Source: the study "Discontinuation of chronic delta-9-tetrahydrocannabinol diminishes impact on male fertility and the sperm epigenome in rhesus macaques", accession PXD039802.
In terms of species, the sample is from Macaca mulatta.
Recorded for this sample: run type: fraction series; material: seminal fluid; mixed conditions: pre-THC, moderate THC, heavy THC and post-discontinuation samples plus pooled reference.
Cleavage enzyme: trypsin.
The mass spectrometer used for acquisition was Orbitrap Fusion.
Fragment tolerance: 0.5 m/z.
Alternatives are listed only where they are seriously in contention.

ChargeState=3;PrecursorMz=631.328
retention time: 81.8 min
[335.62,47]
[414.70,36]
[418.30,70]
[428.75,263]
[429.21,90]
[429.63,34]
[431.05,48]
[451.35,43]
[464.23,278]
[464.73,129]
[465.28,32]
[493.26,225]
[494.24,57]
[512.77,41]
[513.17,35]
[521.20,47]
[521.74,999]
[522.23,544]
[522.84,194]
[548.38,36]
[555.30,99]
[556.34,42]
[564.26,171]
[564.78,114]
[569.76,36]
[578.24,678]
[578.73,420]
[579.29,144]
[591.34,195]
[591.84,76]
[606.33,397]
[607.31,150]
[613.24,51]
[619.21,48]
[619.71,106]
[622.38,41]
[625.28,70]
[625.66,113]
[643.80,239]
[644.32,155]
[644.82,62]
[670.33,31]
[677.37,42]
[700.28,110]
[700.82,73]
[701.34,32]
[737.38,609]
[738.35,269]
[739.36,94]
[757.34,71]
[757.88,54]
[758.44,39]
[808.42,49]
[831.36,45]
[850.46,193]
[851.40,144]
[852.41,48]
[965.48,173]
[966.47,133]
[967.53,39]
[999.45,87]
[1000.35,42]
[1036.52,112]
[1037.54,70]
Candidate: (+304.21)-IHDGEADIMINFGR
Estimated confidence: 99%
Elemental formula: C76[13C]7H131N21[15N]2O25S
Monoisotopic mass: 1890.9583 Da
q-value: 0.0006
Residues whose order the peaks leave open: G4-E5, F12-R14
Assignments:
[335.62,47] "unassigned"
[414.70,36] "unassigned"
[418.30,70] "b1"
[428.75,263] "b5 2+"
[429.21,90] "unassigned"
[429.63,34] "unassigned"
[431.05,48] "unassigned"
[451.35,43] "unassigned"
[464.23,278] "b6 2+"
[464.73,129] "unassigned"
[465.28,32] "unassigned"
[493.26,225] "y4"
[494.24,57] "y4 iso1"
[512.77,41] "unassigned"
[513.17,35] "unassigned"
[521.20,47] "unassigned"
[521.74,999] "b7 2+"
[522.23,544] "unassigned"
[522.84,194] "unassigned"
[548.38,36] "unassigned"
[555.30,99] "b2"
[556.34,42] "b2 iso1"
[564.26,171] "unassigned"
[564.78,114] "unassigned"
[569.76,36] "unassigned"
[578.24,678] "b8 2+"
[578.73,420] "unassigned"
[579.29,144] "unassigned"
[591.34,195] "unassigned"
[591.84,76] "unassigned"
[606.33,397] "y5"
[607.31,150] "y5 iso1"
[613.24,51] "unassigned"
[619.21,48] "unassigned"
[619.71,106] "unassigned"
[622.38,41] "unassigned"
[625.28,70] "unassigned"
[625.66,113] "precursor-H2O 3+"
[643.80,239] "b9 2+"
[644.32,155] "unassigned"
[644.82,62] "unassigned"
[670.33,31] "b3"
[677.37,42] "unassigned"
[700.28,110] "b10 2+"
[700.82,73] "unassigned"
[701.34,32] "unassigned"
[737.38,609] "y6"
[738.35,269] "y6 iso1"
[739.36,94] "unassigned"
[757.34,71] "b11 2+"
[757.88,54] "unassigned"
[758.44,39] "unassigned"
[808.42,49] "unassigned"
[831.36,45] "unassigned"
[850.46,193] "y7"
[851.40,144] "unassigned"
[852.41,48] "unassigned"
[965.48,173] "y8"
[966.47,133] "y8 iso1"
[967.53,39] "unassigned"
[999.45,87] "unassigned"
[1000.35,42] "unassigned"
[1036.52,112] "y9"
[1037.54,70] "y9 iso1"